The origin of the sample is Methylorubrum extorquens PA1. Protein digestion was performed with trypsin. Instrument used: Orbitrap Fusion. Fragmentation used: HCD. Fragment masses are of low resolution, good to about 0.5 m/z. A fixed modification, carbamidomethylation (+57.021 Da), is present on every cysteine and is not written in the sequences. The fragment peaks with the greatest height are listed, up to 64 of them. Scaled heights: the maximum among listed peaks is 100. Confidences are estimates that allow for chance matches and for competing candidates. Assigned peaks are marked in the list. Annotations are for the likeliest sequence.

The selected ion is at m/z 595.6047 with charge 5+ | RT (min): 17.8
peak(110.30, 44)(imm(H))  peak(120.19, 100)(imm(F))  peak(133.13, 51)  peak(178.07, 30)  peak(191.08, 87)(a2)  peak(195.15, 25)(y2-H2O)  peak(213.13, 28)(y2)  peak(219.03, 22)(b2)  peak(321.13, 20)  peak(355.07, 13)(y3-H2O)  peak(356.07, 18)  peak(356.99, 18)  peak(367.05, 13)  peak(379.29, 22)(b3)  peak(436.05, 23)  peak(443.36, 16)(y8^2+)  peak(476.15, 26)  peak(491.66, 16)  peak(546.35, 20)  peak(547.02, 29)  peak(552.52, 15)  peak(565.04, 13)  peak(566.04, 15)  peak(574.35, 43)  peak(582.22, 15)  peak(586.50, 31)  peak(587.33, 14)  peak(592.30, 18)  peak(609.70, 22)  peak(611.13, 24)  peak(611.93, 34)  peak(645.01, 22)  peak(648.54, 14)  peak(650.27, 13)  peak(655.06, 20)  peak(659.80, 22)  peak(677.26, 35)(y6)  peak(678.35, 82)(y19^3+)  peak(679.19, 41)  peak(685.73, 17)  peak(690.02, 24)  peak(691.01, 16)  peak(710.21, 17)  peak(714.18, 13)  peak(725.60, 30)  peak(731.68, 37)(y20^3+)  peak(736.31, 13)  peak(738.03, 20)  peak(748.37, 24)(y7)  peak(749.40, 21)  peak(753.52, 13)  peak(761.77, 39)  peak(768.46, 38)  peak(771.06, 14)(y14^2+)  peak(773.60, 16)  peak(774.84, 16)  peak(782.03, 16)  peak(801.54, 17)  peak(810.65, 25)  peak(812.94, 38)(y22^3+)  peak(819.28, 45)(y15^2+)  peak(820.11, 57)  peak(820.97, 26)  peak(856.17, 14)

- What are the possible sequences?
  AFCCDECAEGHPDHAGCDHAGCSCHG (prob. 99%)